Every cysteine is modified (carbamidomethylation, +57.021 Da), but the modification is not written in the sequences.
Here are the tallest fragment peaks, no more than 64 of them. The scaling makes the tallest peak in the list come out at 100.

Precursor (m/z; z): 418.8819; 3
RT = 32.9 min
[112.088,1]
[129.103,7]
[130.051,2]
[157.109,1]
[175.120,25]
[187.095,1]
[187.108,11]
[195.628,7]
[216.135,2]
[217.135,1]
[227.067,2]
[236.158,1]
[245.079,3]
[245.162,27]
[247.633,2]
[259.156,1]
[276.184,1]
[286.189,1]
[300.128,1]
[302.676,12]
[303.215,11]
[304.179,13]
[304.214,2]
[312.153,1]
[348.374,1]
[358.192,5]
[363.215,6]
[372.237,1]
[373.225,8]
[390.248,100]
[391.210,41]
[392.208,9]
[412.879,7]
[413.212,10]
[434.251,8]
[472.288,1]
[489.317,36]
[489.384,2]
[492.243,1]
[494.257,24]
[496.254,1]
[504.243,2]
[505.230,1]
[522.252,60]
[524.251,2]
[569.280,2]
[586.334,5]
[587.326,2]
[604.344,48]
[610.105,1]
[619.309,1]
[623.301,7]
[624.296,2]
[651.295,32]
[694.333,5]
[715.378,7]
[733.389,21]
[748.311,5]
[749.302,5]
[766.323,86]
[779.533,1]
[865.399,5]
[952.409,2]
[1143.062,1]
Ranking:
1. RFSMEDVSKR, 99%
Molecular formula: C52H87N17O17S | Theoretical neutral mass: 1253.6187 Da | Share of listed intensity explained: 90% | Organism: Homo sapiens | Precursor neutral mass: 1253.624 Da | Residues the ladder does not order: R1-F2
Fragment annotation:
390.25,y3
766.32,b6
522.25,b4
604.34,y5
391.21,b3
489.32,y4
651.30,b5
245.16,y4^2+
175.12,y1
494.26,a4
733.39,y6
304.18,b2
302.68,y5^2+
303.22,y2
187.11,internal-VS
373.23,y3-17
195.63,y3^2+
412.88,parent-18^3+
623.30,a5
715.38,y6-18
363.22,a3
749.30,b6-17
358.19,y6-18^2+
586.33,y5-18
748.31,b6-18
865.40,b7
245.08,internal-ED
216.14,internal-SK
227.07,internal-ED-18
504.24,b4-18
372.24,y3-18
472.29,y4-17
112.09,imm R-17
505.23,b4-17
157.11,y1-18
286.19,y2-17
276.18,a2
236.16,y4-18^2+

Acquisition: organism=Homo sapiens. The protease used was trypsin. Fragmentation | HCD.